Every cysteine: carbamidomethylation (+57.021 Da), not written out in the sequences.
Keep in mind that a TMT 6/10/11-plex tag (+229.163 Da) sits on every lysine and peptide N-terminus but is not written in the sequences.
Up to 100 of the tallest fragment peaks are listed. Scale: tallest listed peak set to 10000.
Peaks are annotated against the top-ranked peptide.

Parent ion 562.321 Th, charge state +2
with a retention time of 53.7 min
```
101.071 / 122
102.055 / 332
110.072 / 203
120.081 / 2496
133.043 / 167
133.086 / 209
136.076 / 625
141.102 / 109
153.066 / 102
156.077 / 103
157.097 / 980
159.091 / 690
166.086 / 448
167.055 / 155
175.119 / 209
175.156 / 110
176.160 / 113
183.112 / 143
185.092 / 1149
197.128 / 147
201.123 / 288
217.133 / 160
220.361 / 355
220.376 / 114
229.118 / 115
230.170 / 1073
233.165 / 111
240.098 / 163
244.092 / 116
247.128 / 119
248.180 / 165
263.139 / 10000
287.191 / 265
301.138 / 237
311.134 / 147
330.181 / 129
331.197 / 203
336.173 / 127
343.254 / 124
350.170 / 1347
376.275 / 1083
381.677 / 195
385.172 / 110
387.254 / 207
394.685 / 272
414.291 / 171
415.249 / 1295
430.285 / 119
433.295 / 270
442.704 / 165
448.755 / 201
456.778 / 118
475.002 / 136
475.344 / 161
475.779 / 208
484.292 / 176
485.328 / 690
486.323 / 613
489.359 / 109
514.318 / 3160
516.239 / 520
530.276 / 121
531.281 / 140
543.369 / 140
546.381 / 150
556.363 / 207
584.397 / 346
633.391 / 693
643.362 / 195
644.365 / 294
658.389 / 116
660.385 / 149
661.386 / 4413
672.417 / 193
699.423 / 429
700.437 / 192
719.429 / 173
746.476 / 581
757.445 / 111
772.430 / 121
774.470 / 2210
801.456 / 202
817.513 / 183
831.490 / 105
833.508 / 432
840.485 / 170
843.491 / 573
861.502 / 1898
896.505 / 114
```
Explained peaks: 101.071 is imm Q | 120.081 is imm F | 157.097 is SP-CO internal | 166.086 is y(1) | 183.112 is IS-H2O internal | 185.092 is SP internal | 201.123 is IS internal | 230.170 is tag ion | 263.139 is y(2) | 287.191 is b(1) | 350.170 is y(3) | 387.254 is a(2) | 415.249 is b(2) | 486.323 is a(3) | 514.318 is b(3) | 633.391 is a(4) | 644.365 is b(4)-NH3 | 661.386 is b(4) | 746.476 is a(5) | 757.445 is b(5)-NH3 | 774.470 is b(5) | 833.508 is a(6) | 843.491 is b(6)-H2O | 861.502 is b(6)
Putative IDs:
1. GQVFISPF	0.99
Mods: only the fixed ones; Backbone bonds with an ion: 7 of 7

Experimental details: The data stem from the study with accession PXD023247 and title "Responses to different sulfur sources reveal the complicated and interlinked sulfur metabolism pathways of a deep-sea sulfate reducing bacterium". Sample origin: Oceanidesulfovibrio marinus. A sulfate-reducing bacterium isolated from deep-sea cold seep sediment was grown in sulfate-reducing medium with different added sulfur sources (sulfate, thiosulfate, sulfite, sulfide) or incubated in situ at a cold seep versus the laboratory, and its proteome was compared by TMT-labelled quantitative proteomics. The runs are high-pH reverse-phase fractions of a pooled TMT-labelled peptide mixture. The proteins were cleaved with trypsin. Which instrument and fragmentation? Q Exactive Plus and HCD.